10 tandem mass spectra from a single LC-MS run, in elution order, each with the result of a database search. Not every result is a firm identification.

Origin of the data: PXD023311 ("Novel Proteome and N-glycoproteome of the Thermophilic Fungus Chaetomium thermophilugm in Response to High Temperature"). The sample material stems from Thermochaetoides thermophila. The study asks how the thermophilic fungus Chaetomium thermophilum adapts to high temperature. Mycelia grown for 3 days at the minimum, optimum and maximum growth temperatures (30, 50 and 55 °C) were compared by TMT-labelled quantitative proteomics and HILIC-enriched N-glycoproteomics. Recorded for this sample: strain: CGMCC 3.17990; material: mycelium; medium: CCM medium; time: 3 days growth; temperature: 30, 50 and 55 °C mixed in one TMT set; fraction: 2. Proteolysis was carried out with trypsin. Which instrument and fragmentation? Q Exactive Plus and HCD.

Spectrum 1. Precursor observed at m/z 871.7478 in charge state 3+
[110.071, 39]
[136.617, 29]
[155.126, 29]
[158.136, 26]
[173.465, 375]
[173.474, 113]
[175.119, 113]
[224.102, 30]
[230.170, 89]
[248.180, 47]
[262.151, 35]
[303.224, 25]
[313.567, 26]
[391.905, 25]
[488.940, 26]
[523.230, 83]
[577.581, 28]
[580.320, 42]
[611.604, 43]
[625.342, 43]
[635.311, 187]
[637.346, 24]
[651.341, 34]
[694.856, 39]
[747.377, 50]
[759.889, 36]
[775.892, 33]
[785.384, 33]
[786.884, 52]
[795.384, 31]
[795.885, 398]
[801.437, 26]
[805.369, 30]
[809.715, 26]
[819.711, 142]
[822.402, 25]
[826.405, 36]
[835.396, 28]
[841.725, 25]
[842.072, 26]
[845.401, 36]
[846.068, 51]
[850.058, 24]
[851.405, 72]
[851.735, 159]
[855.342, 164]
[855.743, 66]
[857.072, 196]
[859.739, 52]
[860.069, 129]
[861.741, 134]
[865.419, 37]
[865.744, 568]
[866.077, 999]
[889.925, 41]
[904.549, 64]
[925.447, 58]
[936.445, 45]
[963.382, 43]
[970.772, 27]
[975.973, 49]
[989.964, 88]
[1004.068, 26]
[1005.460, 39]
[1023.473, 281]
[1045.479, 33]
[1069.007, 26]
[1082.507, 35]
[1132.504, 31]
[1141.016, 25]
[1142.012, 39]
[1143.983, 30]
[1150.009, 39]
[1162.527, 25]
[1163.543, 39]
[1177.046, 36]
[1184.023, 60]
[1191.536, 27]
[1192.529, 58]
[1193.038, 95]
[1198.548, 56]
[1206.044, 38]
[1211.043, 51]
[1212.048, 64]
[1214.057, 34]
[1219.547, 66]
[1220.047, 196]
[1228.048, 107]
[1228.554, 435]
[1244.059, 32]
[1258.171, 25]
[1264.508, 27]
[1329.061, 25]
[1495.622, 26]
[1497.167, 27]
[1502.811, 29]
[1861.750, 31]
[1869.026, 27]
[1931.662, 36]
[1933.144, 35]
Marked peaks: no ion series assigned
Ranking: no peptide assigned
Observed mass: 2612.222 Da

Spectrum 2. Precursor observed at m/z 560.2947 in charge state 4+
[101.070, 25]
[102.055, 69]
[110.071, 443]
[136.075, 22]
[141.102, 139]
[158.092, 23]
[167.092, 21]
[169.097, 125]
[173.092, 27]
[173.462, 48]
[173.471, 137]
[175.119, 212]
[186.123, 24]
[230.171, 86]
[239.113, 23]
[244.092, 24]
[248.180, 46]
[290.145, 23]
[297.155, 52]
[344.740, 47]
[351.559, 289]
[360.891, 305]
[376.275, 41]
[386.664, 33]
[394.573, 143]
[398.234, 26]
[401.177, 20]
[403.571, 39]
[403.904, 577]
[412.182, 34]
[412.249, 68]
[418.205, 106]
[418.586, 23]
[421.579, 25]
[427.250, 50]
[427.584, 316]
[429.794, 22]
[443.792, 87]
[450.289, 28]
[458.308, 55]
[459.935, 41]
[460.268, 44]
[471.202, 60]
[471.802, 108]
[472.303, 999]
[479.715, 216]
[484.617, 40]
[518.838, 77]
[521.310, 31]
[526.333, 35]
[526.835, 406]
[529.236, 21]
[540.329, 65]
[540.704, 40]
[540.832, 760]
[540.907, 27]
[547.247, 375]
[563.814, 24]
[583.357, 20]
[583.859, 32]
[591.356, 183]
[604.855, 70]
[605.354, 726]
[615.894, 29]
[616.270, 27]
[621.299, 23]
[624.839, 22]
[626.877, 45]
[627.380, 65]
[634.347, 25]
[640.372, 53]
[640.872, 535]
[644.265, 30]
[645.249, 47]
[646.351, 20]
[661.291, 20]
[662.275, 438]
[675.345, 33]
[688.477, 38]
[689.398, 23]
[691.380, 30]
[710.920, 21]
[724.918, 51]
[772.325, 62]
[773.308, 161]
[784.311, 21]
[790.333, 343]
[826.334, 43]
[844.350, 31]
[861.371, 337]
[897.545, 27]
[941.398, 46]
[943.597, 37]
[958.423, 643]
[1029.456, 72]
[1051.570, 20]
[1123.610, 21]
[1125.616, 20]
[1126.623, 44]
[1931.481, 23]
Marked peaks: y1 +R 175.12, y2 +D 290.15, y3 +Q 418.21, y4 +E 547.25, y5 +N(+0.98) 662.28, y6 +Q 790.33, y7 +A 861.37, y8 +P 958.42, y8 2+ 479.72, y9 +A 1029.46, b2 +(+229.16)-TK(+229.16) 688.48, b2 2+ 344.74, b4 2+ +PT 443.79, b5 +G 943.60, b5 2+ 472.30, b6 2+ +H 540.83, b6 3+ 360.89, b7 2+ +E 605.35, b7 3+ 403.90, b8 2+ +A 640.87, b8 3+ 427.58, b9 2+ +P 689.40, b9 3+ 459.94, b10 2+ +A 724.92, y1-NH3 158.09, y3-NH3 401.18, y4-H2O 529.24, y5-H2O 644.27, y5-NH3 645.25, y6-H2O 772.33, y6-NH3 773.31, y6-H2O 2+ 386.66, y7-NH3 844.35, y8-NH3 941.40, y8-NH3 2+ 471.20, internal AP-CO 141.10, internal AP 169.10, internal QN(+0.98) 244.09, internal PAQ 297.16, internal PAQN(+0.98) 412.18, immonium Q 101.07, immonium E 102.06, immonium H 110.07, cleaved tag 230.17, b9 3+ isotope 460.27
Ranking:
1. (+229.16)-TK(+229.16)PTGHEAPAQN(+0.98)EQDR (prob. 99%)
Modified residues: a TMT 6/10/11-plex tag on the N-terminus, a TMT 6/10/11-plex tag on K2 and deamidation on N12; Calculated monoisotopic mass: 2237.1442 Da; Explained intensity: 75%; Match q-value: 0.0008; Protein: Putative pre-mRNA splicing factor (CTHT_0011550, G0S0X2); Observed mass: 2237.150 Da

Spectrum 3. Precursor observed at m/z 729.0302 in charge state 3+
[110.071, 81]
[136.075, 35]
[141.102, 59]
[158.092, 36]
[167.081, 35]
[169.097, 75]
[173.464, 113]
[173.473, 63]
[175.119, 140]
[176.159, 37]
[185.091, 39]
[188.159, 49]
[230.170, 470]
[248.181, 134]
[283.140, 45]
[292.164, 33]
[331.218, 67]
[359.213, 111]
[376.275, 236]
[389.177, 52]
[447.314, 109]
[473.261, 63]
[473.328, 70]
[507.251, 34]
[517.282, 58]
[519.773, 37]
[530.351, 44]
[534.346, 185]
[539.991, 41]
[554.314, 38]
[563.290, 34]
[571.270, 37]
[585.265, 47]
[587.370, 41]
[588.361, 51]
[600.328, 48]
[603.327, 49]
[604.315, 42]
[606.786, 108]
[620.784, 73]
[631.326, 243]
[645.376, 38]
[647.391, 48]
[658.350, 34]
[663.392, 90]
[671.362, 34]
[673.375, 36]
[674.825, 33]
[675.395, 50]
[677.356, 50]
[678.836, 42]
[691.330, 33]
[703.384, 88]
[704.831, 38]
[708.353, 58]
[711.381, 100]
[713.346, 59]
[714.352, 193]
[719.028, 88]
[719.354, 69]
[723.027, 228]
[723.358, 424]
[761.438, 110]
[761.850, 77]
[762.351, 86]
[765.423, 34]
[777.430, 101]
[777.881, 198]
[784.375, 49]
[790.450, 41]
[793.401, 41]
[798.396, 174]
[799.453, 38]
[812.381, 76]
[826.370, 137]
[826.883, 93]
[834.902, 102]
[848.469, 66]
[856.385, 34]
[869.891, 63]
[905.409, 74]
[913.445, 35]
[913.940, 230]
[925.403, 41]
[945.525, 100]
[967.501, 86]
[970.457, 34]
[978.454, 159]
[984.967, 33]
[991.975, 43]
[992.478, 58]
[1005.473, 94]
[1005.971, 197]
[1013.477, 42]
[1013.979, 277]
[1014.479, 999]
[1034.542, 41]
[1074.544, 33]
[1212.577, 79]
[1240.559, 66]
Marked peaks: no ion series assigned
Ranking: not identified
Observed mass: 2184.069 Da

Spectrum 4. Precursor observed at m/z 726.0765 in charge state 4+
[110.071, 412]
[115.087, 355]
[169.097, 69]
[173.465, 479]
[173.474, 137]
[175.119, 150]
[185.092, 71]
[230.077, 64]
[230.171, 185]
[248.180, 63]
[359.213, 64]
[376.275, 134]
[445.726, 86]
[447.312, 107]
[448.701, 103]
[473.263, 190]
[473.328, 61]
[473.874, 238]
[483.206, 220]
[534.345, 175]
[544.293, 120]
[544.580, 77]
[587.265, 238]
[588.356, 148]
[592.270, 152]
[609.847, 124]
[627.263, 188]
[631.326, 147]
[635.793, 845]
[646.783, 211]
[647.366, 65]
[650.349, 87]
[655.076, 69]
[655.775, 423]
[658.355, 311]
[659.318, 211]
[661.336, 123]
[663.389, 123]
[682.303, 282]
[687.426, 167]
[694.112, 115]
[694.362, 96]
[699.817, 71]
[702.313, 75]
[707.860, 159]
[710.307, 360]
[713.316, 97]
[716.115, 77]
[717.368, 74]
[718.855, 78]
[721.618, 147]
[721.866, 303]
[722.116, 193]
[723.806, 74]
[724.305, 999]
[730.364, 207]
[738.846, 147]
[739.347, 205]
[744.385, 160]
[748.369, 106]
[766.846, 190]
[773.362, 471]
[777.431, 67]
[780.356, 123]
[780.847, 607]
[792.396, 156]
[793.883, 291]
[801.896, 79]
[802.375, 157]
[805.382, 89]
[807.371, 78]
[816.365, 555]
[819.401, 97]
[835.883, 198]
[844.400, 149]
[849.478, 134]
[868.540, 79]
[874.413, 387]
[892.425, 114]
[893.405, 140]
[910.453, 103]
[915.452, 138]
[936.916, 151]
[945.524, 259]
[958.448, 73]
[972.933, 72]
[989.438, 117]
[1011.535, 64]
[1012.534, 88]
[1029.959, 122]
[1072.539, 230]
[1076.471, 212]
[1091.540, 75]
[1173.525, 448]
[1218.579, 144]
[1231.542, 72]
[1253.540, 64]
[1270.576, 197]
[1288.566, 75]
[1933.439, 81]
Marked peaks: no ion series assigned
Ranking: unknown
Observed mass: 2900.277 Da

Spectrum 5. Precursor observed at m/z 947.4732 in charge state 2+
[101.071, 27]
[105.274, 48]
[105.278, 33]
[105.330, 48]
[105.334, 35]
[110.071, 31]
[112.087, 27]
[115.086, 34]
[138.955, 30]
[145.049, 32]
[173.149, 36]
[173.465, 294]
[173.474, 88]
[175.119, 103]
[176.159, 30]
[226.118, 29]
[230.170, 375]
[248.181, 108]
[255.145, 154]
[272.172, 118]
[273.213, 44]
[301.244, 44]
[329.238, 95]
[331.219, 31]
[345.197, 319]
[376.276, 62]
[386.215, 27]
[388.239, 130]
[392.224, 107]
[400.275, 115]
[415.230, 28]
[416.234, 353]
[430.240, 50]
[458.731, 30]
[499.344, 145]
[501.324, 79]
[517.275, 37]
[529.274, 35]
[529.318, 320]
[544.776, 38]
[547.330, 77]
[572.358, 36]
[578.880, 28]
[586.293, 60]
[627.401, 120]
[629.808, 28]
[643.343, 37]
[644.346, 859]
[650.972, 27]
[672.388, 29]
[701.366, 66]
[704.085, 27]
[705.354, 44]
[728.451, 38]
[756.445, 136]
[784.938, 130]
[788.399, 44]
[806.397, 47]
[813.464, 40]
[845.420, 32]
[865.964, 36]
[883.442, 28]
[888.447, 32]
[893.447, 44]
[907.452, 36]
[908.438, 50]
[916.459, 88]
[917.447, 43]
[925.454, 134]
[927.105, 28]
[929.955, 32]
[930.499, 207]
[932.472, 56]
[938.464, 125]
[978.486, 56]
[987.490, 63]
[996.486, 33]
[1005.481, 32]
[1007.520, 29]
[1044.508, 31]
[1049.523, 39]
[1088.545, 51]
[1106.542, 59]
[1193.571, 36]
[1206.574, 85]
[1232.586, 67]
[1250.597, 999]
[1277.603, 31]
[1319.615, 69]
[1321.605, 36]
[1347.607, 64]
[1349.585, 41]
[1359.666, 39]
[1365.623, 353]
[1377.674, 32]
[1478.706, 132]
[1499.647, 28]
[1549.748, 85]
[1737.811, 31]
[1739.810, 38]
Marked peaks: y1 +R 175.12, y2 +P 272.17, y4 +SA 430.24, y5 +S 517.28, y7 +ST 705.35, y8 +T 806.40, y9 +T 907.45, y10 +A 978.49, y11 +A 1049.52, y12 +G 1106.54, y13 +S 1193.57, y14 +G 1250.60, y15 +N(+0.98) 1365.62, y16 +L 1478.71, y17 +A 1549.75, b1 +(+229.16)-D 345.20, b2 +A 416.23, b3 +L 529.32, b4 +N(+0.98) 644.35, b5 +G 701.37, b6 +S 788.40, b7 +G 845.42, b8 +A 916.46, b9 +A 987.49, b10 +T 1088.55, b13 +TST 1377.67, y2-NH3 255.15, y12-H2O 2+ 544.78, y14-H2O 1232.59, y15-H2O 1347.61, b13-H2O 1359.67, a2 388.24, a3 501.32, prec-H2O 2+ 938.46, immonium R-NH3 112.09, cleaved tag 230.17
Ranking:
1. (+229.16)-DALN(+0.98)GSGAATTSTSSAPR (prob. 99%)
Modified residues: a TMT 6/10/11-plex tag on the N-terminus and deamidation on N4; Calculated monoisotopic mass: 1892.9279 Da; Explained intensity: 60%; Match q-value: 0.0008; Protein: Uncharacterized protein (CTHT_0058190, G0SCR8); Observed mass: 1892.932 Da

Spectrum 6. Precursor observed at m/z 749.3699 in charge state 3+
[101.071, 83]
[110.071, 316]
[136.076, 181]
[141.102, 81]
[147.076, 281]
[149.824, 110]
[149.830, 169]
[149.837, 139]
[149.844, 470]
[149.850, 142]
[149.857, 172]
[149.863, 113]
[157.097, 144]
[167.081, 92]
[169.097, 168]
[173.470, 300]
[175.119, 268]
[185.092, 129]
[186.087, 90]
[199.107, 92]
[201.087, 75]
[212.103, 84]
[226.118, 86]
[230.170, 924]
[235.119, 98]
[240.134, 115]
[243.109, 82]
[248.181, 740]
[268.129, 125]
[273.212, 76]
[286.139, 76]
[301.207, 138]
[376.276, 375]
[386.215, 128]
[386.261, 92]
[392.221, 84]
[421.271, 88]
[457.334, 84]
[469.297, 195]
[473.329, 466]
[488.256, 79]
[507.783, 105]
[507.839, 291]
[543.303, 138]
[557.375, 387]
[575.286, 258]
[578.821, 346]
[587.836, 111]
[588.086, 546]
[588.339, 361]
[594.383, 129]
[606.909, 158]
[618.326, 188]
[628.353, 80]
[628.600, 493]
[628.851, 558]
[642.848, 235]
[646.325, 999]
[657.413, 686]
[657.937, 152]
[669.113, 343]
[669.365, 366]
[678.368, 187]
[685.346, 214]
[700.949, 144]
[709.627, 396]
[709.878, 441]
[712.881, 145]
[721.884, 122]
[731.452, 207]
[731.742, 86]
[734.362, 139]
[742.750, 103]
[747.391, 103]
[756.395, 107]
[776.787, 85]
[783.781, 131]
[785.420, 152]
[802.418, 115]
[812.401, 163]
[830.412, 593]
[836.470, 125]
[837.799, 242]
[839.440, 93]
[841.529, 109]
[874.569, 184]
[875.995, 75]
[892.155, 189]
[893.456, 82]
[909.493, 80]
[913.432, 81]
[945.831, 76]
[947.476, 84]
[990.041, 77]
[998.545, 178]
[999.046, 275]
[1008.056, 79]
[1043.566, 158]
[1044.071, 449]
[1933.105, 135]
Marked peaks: y1 +Q 147.08, b1 +(+229.16)-A 301.21, b4 +PPV 594.38, b8 2+ 507.78, b9 2+ +A 543.30, b10 2+ +A 578.82, b11 2+ +Q 642.85, b12 2+ +A 678.37, b13 2+ +S 721.88, y2-NH3 201.09, b12-H2O 2+ 669.37, b13-H2O 2+ 712.88, b14-H2O 2+ 756.40, a1 273.21, immonium Q 101.07, immonium H 110.07, cleaved tag 230.17
Ranking:
1. (+229.16)-APPVHPDAAAQASSAEGGQGAQ (prob. 90%)
Modified residues: a TMT 6/10/11-plex tag on the N-terminus; Calculated monoisotopic mass: 2245.0926 Da; Explained intensity: 18%; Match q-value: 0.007; Protein: Uncharacterized protein (CTHT_0006400, G0RYE4); Observed mass: 2245.088 Da

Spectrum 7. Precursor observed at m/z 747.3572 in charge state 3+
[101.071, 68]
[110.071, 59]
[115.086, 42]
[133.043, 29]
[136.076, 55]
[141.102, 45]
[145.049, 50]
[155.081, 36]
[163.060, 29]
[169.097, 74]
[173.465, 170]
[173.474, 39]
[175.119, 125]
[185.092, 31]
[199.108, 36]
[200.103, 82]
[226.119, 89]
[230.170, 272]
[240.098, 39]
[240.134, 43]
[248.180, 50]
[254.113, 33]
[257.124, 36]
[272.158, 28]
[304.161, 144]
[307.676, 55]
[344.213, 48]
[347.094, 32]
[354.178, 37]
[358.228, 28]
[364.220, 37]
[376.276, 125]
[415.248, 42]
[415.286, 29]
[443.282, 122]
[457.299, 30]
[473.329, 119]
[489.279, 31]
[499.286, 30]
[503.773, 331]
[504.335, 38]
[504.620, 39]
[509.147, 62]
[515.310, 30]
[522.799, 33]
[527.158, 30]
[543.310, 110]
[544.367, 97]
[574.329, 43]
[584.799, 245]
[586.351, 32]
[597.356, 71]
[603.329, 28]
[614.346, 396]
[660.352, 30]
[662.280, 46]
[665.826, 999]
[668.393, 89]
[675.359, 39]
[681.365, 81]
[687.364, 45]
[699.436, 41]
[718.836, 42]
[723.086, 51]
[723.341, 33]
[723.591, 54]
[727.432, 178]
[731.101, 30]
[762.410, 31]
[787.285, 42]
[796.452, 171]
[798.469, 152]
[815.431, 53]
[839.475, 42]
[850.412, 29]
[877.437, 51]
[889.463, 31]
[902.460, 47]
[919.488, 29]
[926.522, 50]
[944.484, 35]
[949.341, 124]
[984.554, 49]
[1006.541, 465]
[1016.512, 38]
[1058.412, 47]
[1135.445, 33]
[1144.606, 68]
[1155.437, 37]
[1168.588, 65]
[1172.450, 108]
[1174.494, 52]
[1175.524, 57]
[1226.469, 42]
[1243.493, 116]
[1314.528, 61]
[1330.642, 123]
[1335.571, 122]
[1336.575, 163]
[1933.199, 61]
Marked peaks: y1 +R 175.12, y2 +E 304.16, y5 +NED 662.28, y9 1058.41, y10 +N 1172.45, y11 +A 1243.49, y12 +A 1314.53, b1 +(+229.16)-N 344.21, b2 +A 415.25, b3 +Q 543.31, b4 +A 614.35, b5 +I 727.43, b6 +A 798.47, b7 +Q 926.52, y10-NH3 1155.44, y11-NH3 1226.47, a3 515.31, a4 586.35, a5 699.44, internal AAN 257.12, immonium Q 101.07, cleaved tag 230.17
Ranking:
1. (+229.16)-NAQAIAQAANNGN(-17.03)QNEDER (prob. 25%)
2. (+229.16)-NAQAIAQAANN(-17.03)GNQNEDER (prob. 25%)
3. (+229.16)-NAQAIAQAAN(-17.03)NGNQNEDER (prob. 15%)
4. (+229.16)-NAQAIAQAANNGNQ(-17.03)NEDER (prob. 10%)
5. another sequence or form (prob. 25%)
Same sequence; the site is what is uncertain.
Observed mass: 2239.050 Da

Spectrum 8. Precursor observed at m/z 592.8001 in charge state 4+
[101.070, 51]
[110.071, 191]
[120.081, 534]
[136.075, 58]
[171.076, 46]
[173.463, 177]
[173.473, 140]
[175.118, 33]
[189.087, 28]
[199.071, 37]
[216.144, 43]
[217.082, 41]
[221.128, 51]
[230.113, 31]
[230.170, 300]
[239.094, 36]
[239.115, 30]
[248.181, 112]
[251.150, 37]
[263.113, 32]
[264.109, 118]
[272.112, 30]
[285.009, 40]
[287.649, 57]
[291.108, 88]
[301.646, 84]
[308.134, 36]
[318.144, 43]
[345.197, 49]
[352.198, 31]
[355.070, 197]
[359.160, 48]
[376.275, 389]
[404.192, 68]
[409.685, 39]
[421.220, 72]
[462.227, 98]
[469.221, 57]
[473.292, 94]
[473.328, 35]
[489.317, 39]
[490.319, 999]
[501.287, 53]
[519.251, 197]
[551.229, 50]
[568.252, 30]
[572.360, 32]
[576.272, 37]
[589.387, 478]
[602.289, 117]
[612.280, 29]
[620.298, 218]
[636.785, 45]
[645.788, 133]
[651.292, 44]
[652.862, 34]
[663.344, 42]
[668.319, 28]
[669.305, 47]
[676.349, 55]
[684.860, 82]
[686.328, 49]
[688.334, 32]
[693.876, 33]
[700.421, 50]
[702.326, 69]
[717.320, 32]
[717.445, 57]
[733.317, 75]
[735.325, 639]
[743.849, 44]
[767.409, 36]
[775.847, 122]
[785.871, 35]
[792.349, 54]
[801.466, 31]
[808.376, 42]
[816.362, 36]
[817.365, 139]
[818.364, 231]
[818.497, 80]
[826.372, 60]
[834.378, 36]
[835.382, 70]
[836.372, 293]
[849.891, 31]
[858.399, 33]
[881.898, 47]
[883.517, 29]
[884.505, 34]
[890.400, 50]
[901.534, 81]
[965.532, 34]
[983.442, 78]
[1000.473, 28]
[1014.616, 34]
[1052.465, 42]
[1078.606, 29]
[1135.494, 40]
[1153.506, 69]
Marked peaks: y1 +K(+229.16) 376.28, y2 +N 490.32, y3 +V 589.39, y4 +Q 717.45, y5 +T 818.50, b1 +(+229.16)-D 345.20, b5 733.32, b6 +T 834.38, b12 2+ 775.85, b13 2+ +T 826.37, b14 2+ +Q 890.40, y2-NH3 473.29, y3-NH3 572.36, y4-NH3 700.42, y5-NH3 801.47, b6-H2O 816.36, b13-H2O 2+ 817.37, b14-NH3 2+ 881.90, internal THL 352.20, immonium Q 101.07, immonium H 110.07, immonium F 120.08, cleaved tag 230.17
Ranking:
1. (+229.16)-DN(+0.98)GTDTFSTHLMTQVNK(+229.16) (prob. 95%)
Modified residues: a TMT 6/10/11-plex tag on the N-terminus, deamidation on N2 and a TMT 6/10/11-plex tag on K17; Calculated monoisotopic mass: 2367.1782 Da; Explained intensity: 41%; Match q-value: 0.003; Protein: Serine-type endopeptidase-like protein (CTHT_0039850, G0S8P3); Observed mass: 2367.171 Da

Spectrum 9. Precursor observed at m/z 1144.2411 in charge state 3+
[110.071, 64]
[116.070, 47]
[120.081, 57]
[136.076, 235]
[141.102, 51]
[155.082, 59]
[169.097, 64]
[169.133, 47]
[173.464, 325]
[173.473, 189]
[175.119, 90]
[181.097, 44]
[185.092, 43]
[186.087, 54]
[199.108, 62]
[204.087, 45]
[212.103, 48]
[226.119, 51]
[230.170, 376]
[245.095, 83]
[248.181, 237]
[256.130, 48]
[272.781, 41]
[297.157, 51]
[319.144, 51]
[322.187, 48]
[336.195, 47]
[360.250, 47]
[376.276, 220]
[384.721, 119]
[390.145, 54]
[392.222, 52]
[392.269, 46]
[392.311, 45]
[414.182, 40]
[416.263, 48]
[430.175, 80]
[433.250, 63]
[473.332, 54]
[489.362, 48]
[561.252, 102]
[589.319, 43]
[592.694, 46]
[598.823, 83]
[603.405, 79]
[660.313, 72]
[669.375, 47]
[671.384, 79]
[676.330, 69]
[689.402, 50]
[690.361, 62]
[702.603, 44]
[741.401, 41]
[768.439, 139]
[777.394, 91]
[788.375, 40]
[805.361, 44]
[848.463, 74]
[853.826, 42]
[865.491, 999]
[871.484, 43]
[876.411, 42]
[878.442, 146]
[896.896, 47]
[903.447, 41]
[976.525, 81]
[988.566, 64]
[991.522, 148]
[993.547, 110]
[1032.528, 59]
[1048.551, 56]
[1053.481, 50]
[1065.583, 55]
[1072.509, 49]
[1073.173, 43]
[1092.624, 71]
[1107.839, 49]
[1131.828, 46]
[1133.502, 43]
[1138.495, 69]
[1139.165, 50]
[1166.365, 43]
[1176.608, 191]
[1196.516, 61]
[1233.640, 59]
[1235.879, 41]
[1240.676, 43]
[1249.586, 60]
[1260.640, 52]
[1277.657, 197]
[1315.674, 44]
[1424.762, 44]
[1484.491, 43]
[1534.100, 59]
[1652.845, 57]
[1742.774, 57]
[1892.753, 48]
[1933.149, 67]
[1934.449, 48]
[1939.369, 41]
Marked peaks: y1 +R 175.12, y4 +GAL 416.26, y7 +PSA 671.38, y7 2+ 336.20, y8 +P 768.44, y8 2+ 384.72, y9 +P 865.49, y9 2+ 433.25, y10 +Q 993.55, y11 +V 1092.62, y14 +GQF 1424.76, y16 +PM 1652.85, b4 589.32, b5 +T 690.36, b6 +S 777.39, b7 +T 878.44, b8 +I 991.52, b9 +G 1048.55, b10 +Q 1176.61, b11 +T 1277.66, y9-NH3 848.46, y10-NH3 976.53, b11-NH3 1260.64, internal PSA 256.13, internal QAP 297.16, internal PMGQ 414.18, internal PM(+15.99)GQ 430.18, internal PMGQF 561.25, internal PMGQFV 660.31, immonium F 120.08, cleaved tag 230.17
Ranking:
1. (+229.16)-SSGQTSTIGQTPM(+15.99)GQAPMGQFVQPPPSAGALR with an M+1 precursor (prob. 70%)
2. (+229.16)-SSGQTSTIGQTPMGQAPM(+15.99)GQFVQPPPSAGALR with an M+1 precursor (prob. 25%)
Same sequence; the site is what is uncertain.
Protein: RNA-binding protein VTS1 (CTHT_0027430, G0S749); Observed mass: 3429.701 Da (M+1 peak)

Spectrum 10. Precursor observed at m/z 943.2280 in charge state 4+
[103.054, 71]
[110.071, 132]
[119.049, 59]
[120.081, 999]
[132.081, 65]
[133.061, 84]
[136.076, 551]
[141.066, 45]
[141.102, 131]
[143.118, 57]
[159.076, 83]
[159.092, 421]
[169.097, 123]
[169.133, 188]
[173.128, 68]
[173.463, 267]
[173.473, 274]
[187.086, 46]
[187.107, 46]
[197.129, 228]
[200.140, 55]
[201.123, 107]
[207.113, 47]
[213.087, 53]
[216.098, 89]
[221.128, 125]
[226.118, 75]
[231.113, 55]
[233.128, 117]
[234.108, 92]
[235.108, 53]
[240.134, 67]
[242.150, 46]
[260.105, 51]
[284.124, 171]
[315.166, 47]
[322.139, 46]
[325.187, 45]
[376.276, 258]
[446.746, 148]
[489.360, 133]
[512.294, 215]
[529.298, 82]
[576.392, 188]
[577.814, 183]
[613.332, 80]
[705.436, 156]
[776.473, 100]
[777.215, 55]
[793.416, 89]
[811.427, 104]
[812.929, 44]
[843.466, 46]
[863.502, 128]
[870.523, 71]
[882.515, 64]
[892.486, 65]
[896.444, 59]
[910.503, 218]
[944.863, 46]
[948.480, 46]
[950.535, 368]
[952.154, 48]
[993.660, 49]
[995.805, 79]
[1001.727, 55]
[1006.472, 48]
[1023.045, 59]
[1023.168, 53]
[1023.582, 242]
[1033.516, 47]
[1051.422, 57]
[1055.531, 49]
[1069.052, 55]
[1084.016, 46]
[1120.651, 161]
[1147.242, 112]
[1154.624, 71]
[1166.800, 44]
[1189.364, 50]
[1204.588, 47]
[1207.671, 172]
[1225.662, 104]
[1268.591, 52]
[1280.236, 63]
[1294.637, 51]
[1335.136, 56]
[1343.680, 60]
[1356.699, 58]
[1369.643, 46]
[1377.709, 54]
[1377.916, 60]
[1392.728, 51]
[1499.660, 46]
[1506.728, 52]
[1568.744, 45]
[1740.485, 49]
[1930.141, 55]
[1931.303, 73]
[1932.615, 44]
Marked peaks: y1 +K(+229.16) 376.28, y2 +L 489.36, y3 +S 576.39, y4 +E 705.44, y5 +A 776.47, y6 +S 863.50, y7 +S 950.54, y9 +GI 1120.65, y10 +S 1207.67, internal AMG 260.11, internal FSS 322.14, immonium F 120.08, immonium Y 136.08
Ranking:
1. (+229.16)-YN(+0.98)LTSVLM(+15.99)AMGITDVFSSSAN(+0.98)LSGISSAESLK(+229.16) (prob. 30%)
2. (+229.16)-YN(+0.98)LTSVLMAM(+15.99)GITDVFSSSAN(+0.98)LSGISSAESLK(+229.16) (prob. 20%)
3. (+229.16)-YN(+0.98)LTSVLM(+15.99)AMGITDVFSSSANLSGISSAESLK(+229.16) with an M+1 precursor (prob. 15%)
4. (+229.16)-YNLTSVLM(+15.99)AMGITDVFSSSAN(+0.98)LSGISSAESLK(+229.16) with an M+1 precursor (prob. 10%)
5. another sequence or form (prob. 25%)
Observed mass: 3768.883 Da